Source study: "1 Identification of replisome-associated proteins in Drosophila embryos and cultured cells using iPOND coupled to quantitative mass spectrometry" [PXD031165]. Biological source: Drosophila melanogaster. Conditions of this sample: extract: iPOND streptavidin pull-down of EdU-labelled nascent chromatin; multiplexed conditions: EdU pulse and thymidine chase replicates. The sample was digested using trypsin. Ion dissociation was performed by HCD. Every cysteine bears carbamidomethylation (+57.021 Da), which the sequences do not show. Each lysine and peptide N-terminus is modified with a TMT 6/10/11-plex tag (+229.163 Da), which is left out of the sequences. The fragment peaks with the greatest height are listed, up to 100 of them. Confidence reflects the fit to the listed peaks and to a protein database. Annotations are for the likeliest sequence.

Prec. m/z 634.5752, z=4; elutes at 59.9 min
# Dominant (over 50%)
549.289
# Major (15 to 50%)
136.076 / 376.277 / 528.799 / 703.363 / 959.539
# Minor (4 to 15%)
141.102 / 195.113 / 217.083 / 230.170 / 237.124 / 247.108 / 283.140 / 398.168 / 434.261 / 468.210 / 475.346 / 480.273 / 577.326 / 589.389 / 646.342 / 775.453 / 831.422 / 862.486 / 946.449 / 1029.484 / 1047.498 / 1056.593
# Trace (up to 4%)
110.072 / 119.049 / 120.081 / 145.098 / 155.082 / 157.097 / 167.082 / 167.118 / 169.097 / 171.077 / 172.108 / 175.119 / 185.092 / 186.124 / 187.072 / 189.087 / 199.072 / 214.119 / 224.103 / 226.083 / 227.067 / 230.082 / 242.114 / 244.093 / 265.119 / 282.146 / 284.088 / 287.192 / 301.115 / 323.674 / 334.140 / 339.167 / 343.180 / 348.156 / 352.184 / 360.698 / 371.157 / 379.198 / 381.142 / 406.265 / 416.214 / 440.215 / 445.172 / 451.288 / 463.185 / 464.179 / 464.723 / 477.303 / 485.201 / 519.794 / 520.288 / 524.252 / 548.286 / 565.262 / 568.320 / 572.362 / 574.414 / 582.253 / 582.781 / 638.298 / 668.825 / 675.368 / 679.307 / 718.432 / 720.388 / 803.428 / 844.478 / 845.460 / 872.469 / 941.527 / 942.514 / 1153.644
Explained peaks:
| m/z | ion |
|---|---|
| 376.277 | y1 +K |
| 475.346 | y2 +V |
| 589.389 | y3 +N |
| 718.432 | y4 +E |
| 775.453 | y5 +G |
| 862.486 | y6 +S |
| 959.539 | y7 +P |
| 480.273 | y7²⁺ |
| 1056.593 | y8 +P |
| 528.799 | y8²⁺ |
| 1153.644 | y9 +P |
| 577.326 | y9²⁺ |
| 287.192 | b1 +G |
| 434.261 | b2 +F |
| 549.289 | b3 +D |
| 646.342 | b4 +P |
| 703.363 | b5 +G |
| 831.422 | b6 +Q |
| 946.449 | b7 +D |
| 1047.498 | b8 +T |
| 572.362 | y3-NH3 |
| 844.478 | y6-H2O |
| 845.460 | y6-NH3 |
| 941.527 | y7-H2O |
| 942.514 | y7-NH3 |
| 519.794 | y8-H2O²⁺ |
| 520.288 | y8-NH3²⁺ |
| 568.320 | y9-H2O²⁺ |
| 1029.484 | b8-H2O |
| 406.265 | a2 |
| 675.368 | a5 |
| 803.428 | a6 |
| 141.102 | AP-CO internal |
| 155.082 | PG internal |
| 157.097 | PS-CO internal |
| 167.082 | PS-H2O internal |
| 167.118 | PP-CO internal |
| 169.097 | AP internal |
| 185.092 | PS internal |
| 186.124 | NV-CO internal |
| 187.072 | GE internal |
| 189.087 | DT-CO internal |
| 195.113 | PP internal |
| 199.072 | DT-H2O internal |
| 214.119 | NV internal |
| 217.083 | DT internal |
| 224.103 | PSG-H2O internal |
| 237.124 | TY-CO internal |
| 242.114 | PSG internal |
| 244.093 | QD internal |
| 247.108 | TY-H2O internal |
| 265.119 | TY internal |
| 282.146 | PPS internal |
| 283.140 | PGQ internal |
| 301.115 | GQD internal |
| 339.167 | PPSG internal |
| 371.157 | PSGE internal |
| 379.198 | PPPS internal |
| 398.168 | DPGQ internal |
| 468.210 | PPSGE internal |
| 485.201 | PSGEN internal |
| 565.262 | PPPSGE internal |
| 582.253 | PPSGEN internal |
| 120.081 | immonium F |
| 136.076 | immonium Y |
| 230.170 | intact tag |
Rank 1: GFDPGQDTYTAPPPSGENVK
Posterior probability: 99%
Modifications: only the fixed ones
Theoretical neutral mass: 2534.2695 Da
Precursor error: +0.9 ppm
Cleavages seen: 17 of 19
Taxon: Drosophila melanogaster